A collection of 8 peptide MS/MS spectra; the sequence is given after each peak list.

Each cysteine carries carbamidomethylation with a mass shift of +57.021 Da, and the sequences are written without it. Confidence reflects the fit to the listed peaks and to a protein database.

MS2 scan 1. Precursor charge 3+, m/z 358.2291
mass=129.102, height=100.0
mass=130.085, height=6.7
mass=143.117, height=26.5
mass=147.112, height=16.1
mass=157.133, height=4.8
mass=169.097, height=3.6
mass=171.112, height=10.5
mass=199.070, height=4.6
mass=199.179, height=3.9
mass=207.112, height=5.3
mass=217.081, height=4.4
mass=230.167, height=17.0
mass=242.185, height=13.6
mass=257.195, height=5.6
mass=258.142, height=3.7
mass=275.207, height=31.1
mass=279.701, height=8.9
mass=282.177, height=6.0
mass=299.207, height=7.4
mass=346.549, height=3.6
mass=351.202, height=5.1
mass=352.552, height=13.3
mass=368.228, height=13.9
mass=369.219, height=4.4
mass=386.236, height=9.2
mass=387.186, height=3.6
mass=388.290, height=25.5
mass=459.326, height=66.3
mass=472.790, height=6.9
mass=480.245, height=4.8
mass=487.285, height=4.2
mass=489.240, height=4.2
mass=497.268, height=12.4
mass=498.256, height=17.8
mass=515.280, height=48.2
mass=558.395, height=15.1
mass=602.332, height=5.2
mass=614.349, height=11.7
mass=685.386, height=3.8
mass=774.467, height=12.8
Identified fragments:
mz,ion
129.102,y(1)-18
130.085,y(1)-17
143.117,GI-28 internal
147.112,y(1)
169.097,b(2)-17
171.112,GI internal
199.070,SE-18 internal
217.081,SE internal
230.167,y(4)^2+
242.185,LK internal
257.195,y(2)-18
258.142,b(5)^2+
275.207,y(2)
279.701,y(5)^2+
282.177,b(3)-17
299.207,b(3)
352.552,prec-17^3+
368.228,b(4)-18
386.236,b(4)
387.186,GISE internal
388.290,y(3)
459.326,y(4)
472.790,y(9)^2+
487.285,a(5)
497.268,b(5)-18
498.256,b(5)-17
515.280,b(5)
558.395,y(5)
614.349,b(6)
685.386,b(7)
774.467,y(7)
Proposed peptides: {"KGISEVALKK": "confident, 99%"}
Elemental formula: C48H89N13O14
Protein: DNA replication licensing factor MCM7 (mcm-7, O16297)
Position in protein: 698-707
Neutral mass: 1071.665 Da
Stretches of unproven order: G2-I3

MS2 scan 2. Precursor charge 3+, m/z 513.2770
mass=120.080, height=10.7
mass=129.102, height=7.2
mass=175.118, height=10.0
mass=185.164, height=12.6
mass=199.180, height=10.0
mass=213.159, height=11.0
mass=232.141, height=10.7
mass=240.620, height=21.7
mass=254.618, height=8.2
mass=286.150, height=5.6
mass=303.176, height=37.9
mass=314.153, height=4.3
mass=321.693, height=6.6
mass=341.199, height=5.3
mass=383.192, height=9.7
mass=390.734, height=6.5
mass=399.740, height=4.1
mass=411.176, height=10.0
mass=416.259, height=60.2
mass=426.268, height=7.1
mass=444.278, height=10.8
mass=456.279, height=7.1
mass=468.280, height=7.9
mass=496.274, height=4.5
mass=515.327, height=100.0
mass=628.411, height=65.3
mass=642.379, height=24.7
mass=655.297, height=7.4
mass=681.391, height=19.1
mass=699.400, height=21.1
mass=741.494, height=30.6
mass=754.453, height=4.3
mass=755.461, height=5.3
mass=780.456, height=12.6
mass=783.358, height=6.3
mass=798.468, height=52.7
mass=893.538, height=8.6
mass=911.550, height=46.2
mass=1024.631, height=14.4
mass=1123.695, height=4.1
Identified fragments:
mz,ion
120.080,F immonium
129.102,y(1)-18
254.618,b(4)^2+
321.693,y(6)^2+
411.176,b(3)
642.379,y(6)
655.297,b(5)
755.461,y(7)
783.358,b(6)
Proposed peptides: {"HSWPFQLPVDAIK": "fairly confident, 90%"}
Elemental formula: C74H108N18O18
Protein: Bromo domain-containing protein (bet-2, Q20947)
Position in protein: 303-315
Neutral mass: 1536.809 Da
Stretches of unproven order: H1-W3, P8-K13

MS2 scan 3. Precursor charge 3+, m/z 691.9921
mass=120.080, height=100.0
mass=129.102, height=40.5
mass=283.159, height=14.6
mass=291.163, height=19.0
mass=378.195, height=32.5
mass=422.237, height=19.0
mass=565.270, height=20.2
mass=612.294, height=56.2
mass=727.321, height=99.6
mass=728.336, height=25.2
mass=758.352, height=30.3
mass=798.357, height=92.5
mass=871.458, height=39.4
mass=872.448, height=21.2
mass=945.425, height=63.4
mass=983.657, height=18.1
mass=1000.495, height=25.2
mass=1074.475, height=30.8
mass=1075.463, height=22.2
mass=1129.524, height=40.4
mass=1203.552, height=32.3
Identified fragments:
mz,ion
120.080,F immonium
129.102,y(1)-18
291.163,y(3)
378.195,y(4)
565.270,b(11)^2+
612.294,y(6)
727.321,y(7)
758.352,b(8)
798.357,y(8)
871.458,b(9)
945.425,y(9)
1000.495,b(10)
1074.475,y(10)
1129.524,b(11)
Proposed peptides: {"VKEEGTGGLEEFADSFSSGK": "fairly confident, 90%"}
Elemental formula: C89H136N22O35
Protein: DreBriN 1/DreBriN-like (Where Drebrin is from Developmentally REgulated BRaIN protein) family homolog (dbn-1, Q9XUT0)
Position in protein: 42-61
Neutral mass: 2072.954 Da
Stretches of unproven order: V1-G8, S15-F16, S18-K20

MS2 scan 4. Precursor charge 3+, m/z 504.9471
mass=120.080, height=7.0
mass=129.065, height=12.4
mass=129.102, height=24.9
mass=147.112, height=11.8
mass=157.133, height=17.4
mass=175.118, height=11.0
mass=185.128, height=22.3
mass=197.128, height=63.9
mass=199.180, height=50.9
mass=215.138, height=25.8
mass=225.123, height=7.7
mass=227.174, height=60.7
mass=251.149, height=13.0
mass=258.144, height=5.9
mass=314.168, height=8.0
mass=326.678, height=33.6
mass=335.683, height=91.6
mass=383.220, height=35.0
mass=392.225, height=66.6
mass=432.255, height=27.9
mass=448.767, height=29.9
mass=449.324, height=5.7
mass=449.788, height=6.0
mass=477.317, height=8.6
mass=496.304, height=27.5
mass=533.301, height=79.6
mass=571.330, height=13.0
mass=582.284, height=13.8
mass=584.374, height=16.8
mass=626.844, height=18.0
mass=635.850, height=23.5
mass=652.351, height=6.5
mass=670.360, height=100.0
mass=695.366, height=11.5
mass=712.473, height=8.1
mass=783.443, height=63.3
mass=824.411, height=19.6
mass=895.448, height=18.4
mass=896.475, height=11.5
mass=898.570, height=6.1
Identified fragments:
mz,ion
129.102,y(1)-18
147.112,y(1)
215.138,a(2)
225.123,b(2)-18
258.144,y(2)-17
449.788,y(8)^2+
571.330,y(10)^2+
584.374,y(5)
626.844,y(11)-18^2+
635.850,y(11)^2+
712.473,y(6)
898.570,y(8)
Proposed peptides: {"EIEDQSVKPVLQK": "fairly confident, 90%"}
Elemental formula: C66H113N17O23
Protein: Acyl-coenzyme A oxidase acox-3 (acox-3, Q20992)
Position in protein: 548-560
Neutral mass: 1511.819 Da
Stretches of unproven order: E1-I2, D4-Q5, S6-V7, P9-Q12

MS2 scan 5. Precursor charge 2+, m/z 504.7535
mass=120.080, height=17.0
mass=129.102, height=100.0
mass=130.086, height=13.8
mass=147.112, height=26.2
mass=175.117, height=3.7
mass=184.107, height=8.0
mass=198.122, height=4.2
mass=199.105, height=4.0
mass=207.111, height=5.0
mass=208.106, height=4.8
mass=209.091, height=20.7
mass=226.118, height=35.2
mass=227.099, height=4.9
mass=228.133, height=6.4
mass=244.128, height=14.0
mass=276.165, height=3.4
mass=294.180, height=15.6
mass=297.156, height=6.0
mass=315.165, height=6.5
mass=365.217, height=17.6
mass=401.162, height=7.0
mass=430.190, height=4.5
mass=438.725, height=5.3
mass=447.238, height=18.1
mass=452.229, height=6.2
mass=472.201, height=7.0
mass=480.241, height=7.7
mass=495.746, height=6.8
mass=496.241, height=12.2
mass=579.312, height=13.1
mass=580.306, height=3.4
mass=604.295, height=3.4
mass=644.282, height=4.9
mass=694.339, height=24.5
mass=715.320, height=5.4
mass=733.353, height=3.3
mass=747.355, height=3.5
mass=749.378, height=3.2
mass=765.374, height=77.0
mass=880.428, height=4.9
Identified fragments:
mz,ion
120.080,F immonium
129.102,y(1)-18
130.086,y(1)-17
147.112,y(1)
226.118,b(2)-18
227.099,b(2)-17
244.128,b(2)
294.180,y(2)
297.156,b(3)-18
315.165,b(3)
365.217,y(3)
401.162,ADVD internal
430.190,b(4)
438.725,y(8)-17^2+
447.238,y(8)^2+
480.241,y(4)
495.746,prec-18^2+
496.241,prec-17^2+
579.312,y(5)
644.282,b(6)
694.339,y(6)
715.320,b(7)
765.374,y(7)
Proposed peptides: {"DKADVDAFK": "confident, 99%"}
Elemental formula: C44H69N11O16
Protein: Translationally-controlled tumor protein homolog (tct-1, Q93573)
Position in protein: 109-117
Neutral mass: 1007.492 Da
Stretches of unproven order: none

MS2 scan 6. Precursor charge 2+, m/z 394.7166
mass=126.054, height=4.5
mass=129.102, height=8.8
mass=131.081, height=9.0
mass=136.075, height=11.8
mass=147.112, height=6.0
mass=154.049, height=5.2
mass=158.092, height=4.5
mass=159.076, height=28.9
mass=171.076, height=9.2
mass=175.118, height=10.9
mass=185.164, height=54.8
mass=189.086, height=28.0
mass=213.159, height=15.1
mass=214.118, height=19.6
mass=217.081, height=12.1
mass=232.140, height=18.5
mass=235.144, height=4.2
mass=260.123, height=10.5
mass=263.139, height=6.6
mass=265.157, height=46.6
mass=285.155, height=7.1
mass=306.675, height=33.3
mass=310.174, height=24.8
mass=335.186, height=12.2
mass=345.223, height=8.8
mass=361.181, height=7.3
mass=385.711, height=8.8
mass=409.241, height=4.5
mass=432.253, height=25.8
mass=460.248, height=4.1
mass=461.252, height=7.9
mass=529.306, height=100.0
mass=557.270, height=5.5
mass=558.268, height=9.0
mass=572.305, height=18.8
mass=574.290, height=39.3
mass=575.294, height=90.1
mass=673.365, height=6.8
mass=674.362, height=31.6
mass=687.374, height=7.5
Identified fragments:
mz,ion
131.081,a(2)
158.092,y(1)-17
159.076,b(2)
175.118,y(1)
232.140,y(2)
260.123,b(3)
265.157,y(5)^2+
306.675,y(6)-18^2+
335.186,y(7)-18^2+
345.223,y(3)
385.711,prec-18^2+
432.253,y(4)
529.306,y(5)
687.374,y(7)
Proposed peptides: {"TGTPSLGR": "confident, 99%"}
Elemental formula: C32H57N11O12
Protein: Tetratricopeptide repeat protein 7 N-terminal domain-containing protein (ttc-7, H2KYB6)
Position in protein: 723-730
Neutral mass: 787.419 Da
Stretches of unproven order: none

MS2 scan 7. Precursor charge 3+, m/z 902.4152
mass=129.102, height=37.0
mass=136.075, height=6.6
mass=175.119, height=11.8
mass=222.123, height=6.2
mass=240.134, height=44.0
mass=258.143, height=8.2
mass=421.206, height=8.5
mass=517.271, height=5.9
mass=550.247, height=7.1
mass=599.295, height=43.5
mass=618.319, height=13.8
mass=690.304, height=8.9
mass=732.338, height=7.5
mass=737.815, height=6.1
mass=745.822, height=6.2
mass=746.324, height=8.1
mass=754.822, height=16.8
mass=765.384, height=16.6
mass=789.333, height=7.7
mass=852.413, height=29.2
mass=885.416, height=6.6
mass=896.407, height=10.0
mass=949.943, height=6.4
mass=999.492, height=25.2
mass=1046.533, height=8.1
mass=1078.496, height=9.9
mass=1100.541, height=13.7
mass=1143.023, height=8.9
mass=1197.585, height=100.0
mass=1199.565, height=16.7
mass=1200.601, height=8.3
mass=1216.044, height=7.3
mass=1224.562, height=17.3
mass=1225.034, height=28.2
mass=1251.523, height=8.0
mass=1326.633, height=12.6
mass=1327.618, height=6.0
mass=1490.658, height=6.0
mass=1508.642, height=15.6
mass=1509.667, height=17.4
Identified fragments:
mz,ion
136.075,Y immonium
175.119,y(1)
240.134,b(2)-18
258.143,b(2)
421.206,b(3)
517.271,y(4)
550.247,b(4)
599.295,y(10)^2+
618.319,y(5)
690.304,b(12)^2+
745.822,b(13)-18^2+
746.324,b(13)-18^2+ isotope
754.822,b(13)^2+
765.384,y(6)
789.333,b(7)-18
852.413,y(7)
896.407,prec-18^3+
949.943,y(16)^2+
999.492,y(8)
1078.496,y(19)^2+
1100.541,y(9)
1143.023,y(20)^2+
1197.585,y(10)
1216.044,y(21)-17^2+
1326.633,y(11)
1508.642,b(13)
Proposed peptides: {"EKYEGAEKSDNQEPTFSFTNVER": "confident, 99%"}
Elemental formula: C116H173N31O44
Protein: Vitellogenin-6 (vit-6, P18948)
Position in protein: 164-186
Neutral mass: 2704.224 Da
Stretches of unproven order: E1-K2, G5-E7, K8-Q12, N20-E22

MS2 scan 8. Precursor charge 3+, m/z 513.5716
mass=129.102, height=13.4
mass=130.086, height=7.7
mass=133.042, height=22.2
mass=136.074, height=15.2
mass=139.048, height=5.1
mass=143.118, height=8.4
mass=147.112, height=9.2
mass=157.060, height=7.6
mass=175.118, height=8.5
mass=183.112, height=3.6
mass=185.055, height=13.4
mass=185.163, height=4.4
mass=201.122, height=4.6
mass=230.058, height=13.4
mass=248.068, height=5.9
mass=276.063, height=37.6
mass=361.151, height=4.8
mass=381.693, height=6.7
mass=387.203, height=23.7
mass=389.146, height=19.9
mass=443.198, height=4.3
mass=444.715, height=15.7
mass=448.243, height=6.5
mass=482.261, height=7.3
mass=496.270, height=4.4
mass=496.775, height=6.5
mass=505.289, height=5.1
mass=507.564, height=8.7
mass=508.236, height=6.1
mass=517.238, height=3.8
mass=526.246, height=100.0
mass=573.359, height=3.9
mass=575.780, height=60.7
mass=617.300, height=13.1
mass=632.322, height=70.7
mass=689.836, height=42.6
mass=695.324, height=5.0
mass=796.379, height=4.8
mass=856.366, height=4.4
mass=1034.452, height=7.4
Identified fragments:
mz,ion
133.042,a(1)
136.074,Y immonium
175.118,y(1)
248.068,a(2)
276.063,b(2)
361.151,a(3)
387.203,y(7)^2+
389.146,b(3)
444.715,y(8)^2+
507.564,prec-18^3+
517.238,y(9)-18^2+
526.246,y(9)^2+
575.780,y(10)^2+
617.300,y(6)
632.322,y(11)^2+
689.836,y(12)^2+
1034.452,y(9)-17
Proposed peptides: {"CDLVYDRPSGNSR": "confident, 99%"}
Elemental formula: C62H99N21O23S
Protein: RRM domain-containing protein (rsp-8, Q9XTZ2)
Position in protein: 105-117
Neutral mass: 1537.693 Da
Stretches of unproven order: P8-S12

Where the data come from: This sample is of Caenorhabditis elegans origin. Conditions of this sample: material: embryos; treatment: heat stress (26 °C); extract: GFP-Trap immunoprecipitation. The proteins were cleaved with trypsin. Recorded with HCD fragmentation (instrument: Orbitrap Exploris 480).